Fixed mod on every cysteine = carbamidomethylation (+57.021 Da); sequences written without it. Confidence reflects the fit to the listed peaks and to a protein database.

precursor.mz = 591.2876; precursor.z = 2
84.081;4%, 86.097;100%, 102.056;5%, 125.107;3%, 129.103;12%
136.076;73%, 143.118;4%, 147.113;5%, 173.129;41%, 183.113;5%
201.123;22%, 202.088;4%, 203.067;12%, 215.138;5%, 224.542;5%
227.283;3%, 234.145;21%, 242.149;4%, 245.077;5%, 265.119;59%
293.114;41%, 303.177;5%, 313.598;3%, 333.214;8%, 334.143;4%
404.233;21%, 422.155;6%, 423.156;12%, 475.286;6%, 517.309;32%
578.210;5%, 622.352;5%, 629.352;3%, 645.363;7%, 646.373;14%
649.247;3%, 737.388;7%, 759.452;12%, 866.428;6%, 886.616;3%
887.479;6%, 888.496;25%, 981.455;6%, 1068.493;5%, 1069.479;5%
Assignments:
- y1 +K, 147.113
- y2 +S, 234.145
- y3 +V, 333.214
- y5 +AA, 475.286
- y6 +F, 622.352
- y7 +D, 737.388
- y8 +E, 866.428
- y9 +D, 981.455
- y10 +S, 1068.493
- b2 +LS, 201.123
- y1-H2O, 129.103
- b2-H2O, 183.113
- a2, 173.129
- int. AAV, 242.149
- int. DFA, 334.143
- Imm-K-NH3, 84.081
- Imm-L/I, 86.097
- Imm-E, 102.056
Suggested sequence: LSDEDFAAVSK 99%
Mods: none | Precursor mass error: -0.5 ppm | Share of listed intensity explained: 41% | Cleavages seen: 9 of 10 | Measured neutral mass: 1180.561 Da

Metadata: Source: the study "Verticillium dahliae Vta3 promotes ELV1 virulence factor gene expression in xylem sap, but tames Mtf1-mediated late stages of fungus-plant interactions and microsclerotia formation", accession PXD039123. Sample species: Verticillium dahliae JR2. Sample details: strain: JR2; material: mycelium; medium: potato dextrose medium; time: 5 days growth; extract: GFP-Trap pull-down eluate. Peptides were generated by digestion with trypsin. Instrument = Q Exactive HF. Where isotope peaks gave a fragment's charge, it was converted to its singly charged m/z.